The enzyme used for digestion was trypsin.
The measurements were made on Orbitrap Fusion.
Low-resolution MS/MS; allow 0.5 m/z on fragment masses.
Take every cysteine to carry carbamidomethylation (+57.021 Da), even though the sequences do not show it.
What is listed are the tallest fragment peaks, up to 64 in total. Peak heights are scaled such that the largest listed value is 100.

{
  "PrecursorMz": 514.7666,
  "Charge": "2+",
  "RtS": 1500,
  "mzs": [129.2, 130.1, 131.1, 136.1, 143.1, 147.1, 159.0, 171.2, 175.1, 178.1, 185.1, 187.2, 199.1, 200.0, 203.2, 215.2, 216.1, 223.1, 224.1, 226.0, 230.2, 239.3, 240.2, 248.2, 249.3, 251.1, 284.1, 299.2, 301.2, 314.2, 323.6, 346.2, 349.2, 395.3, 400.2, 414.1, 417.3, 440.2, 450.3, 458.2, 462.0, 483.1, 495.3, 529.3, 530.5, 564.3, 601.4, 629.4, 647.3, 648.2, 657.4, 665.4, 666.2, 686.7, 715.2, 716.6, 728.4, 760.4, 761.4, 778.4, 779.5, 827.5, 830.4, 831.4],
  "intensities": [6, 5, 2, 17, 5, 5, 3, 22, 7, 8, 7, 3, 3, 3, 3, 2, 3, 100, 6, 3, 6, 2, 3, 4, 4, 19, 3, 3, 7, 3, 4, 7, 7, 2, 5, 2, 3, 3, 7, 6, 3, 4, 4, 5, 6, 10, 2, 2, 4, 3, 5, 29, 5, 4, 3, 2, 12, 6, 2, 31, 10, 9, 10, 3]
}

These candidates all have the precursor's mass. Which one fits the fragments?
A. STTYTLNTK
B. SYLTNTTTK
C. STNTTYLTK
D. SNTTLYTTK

Selected: B, SYLTNTTTK. For the b and y ions, the match counts are 2 for A, 9 for B, 2 for C and 5 for D.

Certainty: confident, 99%
Assigned peaks:
136.1,imm. Y
147.1,y1
223.1,a2
230.2,y2-H2O
248.2,y2
251.1,b2
346.2,b3-H2O
349.2,y3
450.3,y4
564.3,y5
647.3,y6-H2O
665.4,y6
666.2,y6 isotope
760.4,y7-H2O
778.4,y7
779.5,y7 isotope